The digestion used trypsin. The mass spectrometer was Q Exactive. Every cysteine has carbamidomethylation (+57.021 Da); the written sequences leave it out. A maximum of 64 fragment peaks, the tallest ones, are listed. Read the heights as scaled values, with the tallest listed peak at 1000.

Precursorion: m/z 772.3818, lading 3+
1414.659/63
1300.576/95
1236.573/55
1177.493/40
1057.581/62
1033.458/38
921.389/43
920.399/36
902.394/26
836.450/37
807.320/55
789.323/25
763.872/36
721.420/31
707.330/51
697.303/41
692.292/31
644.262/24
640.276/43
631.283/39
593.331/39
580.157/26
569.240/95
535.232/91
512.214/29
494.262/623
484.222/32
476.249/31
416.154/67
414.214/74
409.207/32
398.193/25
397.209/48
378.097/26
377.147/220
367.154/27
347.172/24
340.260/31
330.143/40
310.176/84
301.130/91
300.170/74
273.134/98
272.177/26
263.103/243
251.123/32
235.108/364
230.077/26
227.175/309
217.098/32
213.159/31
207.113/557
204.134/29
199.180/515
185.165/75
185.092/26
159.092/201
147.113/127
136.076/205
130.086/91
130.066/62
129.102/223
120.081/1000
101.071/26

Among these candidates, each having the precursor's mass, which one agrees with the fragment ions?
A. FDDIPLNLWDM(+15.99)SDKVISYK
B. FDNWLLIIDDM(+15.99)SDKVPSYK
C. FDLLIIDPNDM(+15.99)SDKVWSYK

The peptide is FDNWLLIIDDM(+15.99)SDKVPSYK (B).

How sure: secure
Matched peaks: F immonium 120.081; y1-H2O 129.102; y1-NH3 130.086; Y immonium 136.076; y1 147.113; W immonium 159.092; int PS 185.092; int LL-CO 199.180; int LL 227.175; int DN 230.077; a2 235.108; b2 263.103; int WL-CO 272.177; int NW-CO 273.134; int WL 300.170; int NW 301.130; y2 310.176; int LLI 340.260; b3 377.147; int DDM(+15.99) 378.097; y3 397.209; int NWL 414.214; int DNW 416.154; y4-H2O 476.249; y4 494.262; y5 593.331; y12²⁺ 707.330; y6 721.420; y13²⁺ 763.872; y7 836.450; y11-CH4SO 1236.573; y11 1300.576
Likely interfering peptide: SFMFENFACFDK (2+), giving y3 409.207; y4 569.240; y5 640.276; y9 1177.493